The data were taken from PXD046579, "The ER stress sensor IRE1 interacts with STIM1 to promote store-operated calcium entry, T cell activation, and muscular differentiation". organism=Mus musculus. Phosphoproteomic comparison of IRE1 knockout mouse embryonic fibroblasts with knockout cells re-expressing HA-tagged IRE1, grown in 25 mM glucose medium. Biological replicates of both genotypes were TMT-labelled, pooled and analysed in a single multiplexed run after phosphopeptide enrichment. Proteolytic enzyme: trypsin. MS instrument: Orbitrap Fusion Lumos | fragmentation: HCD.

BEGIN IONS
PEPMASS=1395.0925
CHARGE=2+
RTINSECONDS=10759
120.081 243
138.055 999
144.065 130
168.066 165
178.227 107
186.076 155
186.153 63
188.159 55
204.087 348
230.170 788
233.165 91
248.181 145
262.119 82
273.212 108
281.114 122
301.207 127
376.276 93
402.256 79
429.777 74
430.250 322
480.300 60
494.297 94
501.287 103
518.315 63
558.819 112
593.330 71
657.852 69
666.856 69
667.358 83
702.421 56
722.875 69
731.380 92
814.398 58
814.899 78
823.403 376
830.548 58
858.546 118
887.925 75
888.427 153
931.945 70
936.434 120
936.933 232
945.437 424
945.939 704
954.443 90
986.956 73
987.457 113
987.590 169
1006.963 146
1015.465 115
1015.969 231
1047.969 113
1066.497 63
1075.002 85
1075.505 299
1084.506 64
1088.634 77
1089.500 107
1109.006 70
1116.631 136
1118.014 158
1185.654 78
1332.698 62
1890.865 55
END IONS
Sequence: (tmt)-AEAK(tmt)EESEES(ph)DEDM(ox)GFGLFD (prob. 95%); else (tmt)-AEAK(tmt)EES(ph)EESDEDM(ox)GFGLFD (prob. 5%)
Mods: a TMT 6/10/11-plex tag on the N-terminus, a TMT 6/10/11-plex tag on K4, phosphorylation on S10 and oxidation on M14
Theoretical neutral mass: 2788.1716 Da
Precursor error: -0.4 ppm
Share of listed intensity explained: 44%
Backbone bonds with an ion: 8 of 19
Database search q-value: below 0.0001
Protein's organism: Mus musculus
Measured neutral mass: 2788.170 Da
Labelled peaks under the best match:
immonium F 120.081
tag ion 230.170
internal-GFG 262.119
a1 273.212
y2 281.114
b1 301.207
a2 402.256
b2 430.250
b3 501.287
b11-H3PO4++ 823.403
a4 830.548
b4 858.546
b12-H3PO4++ 887.925
b12-H3PO4++ isotope 888.427
b13-H3PO4++ 945.437
b13-H3PO4++ isotope 945.939
b5 987.590
a6 1088.634
b6 1116.631
b7-H2O 1185.654
b8 1332.698